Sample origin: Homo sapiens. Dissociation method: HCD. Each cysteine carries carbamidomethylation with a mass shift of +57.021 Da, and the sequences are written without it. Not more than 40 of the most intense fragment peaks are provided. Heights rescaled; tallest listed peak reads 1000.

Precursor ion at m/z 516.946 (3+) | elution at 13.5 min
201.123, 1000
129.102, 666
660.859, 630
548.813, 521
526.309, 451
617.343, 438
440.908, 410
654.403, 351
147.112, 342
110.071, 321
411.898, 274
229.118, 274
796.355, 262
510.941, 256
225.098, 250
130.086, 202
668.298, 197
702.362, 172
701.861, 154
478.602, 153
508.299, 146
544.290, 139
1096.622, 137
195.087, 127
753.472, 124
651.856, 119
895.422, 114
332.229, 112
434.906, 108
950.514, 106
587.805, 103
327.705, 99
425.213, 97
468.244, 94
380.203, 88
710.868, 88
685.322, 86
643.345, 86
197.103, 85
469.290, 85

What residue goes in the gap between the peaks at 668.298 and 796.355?
Here the gap is 128.057, a match for glutamine (Q) with its residue mass of 128.059.

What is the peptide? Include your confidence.
DLSHGSAQVKGHGKK
Probability correct: 0.99
Alternatives: -

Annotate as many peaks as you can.
imm H: 110.071
y1-H2O: 129.102
y1-NH3: 130.086
y1: 147.112
HG internal: 195.087
SH-CO internal: 197.103
a2: 201.123
SH internal: 225.098
b2: 229.118
y6 2+: 327.705
y3: 332.229
KGHG internal: 380.203
y12 3+: 411.898
y13 3+: 440.908
y4: 469.290
y14 3+: 478.602
p-H2O 3+: 510.941
y5: 526.309
y11 2+: 548.813
y12 2+: 617.343
y13-H2O 2+: 651.856
y6: 654.403
y13 2+: 660.859
b7: 668.298
b14 2+: 701.861
b14 2+ isotope: 702.362
y7: 753.472
b8: 796.355
b9: 895.422
y11: 1096.622